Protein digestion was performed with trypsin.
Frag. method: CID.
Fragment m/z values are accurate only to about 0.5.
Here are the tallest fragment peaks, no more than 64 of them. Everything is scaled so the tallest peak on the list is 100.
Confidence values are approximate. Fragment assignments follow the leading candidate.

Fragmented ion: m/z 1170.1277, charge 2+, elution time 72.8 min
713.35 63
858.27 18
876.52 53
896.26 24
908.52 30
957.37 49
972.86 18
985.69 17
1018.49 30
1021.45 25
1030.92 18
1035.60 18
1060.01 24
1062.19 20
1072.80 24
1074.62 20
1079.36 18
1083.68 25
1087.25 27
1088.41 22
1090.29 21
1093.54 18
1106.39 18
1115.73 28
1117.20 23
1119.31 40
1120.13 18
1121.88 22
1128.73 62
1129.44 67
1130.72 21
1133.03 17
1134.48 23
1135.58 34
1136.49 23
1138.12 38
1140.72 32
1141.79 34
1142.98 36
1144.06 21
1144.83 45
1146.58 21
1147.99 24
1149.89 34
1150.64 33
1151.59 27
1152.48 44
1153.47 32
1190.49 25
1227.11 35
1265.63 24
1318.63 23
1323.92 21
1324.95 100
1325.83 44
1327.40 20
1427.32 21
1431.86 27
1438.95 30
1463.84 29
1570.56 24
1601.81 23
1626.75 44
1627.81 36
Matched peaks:
y7	713.35
y8	876.52
b9	908.52
b10	1021.45
y10	1074.62
b12	1265.63
y12	1318.63
y13	1431.86
b14	1463.84
y15	1601.81
b15	1626.75
b15+i	1627.81
Peptide candidates:
  TLTAVHDGILEDVVYPAEIVGK - toss-up
  TLTAVHDGLLEDVVYPAEIVGK - long shot
Mass alone cannot separate the I and L versions.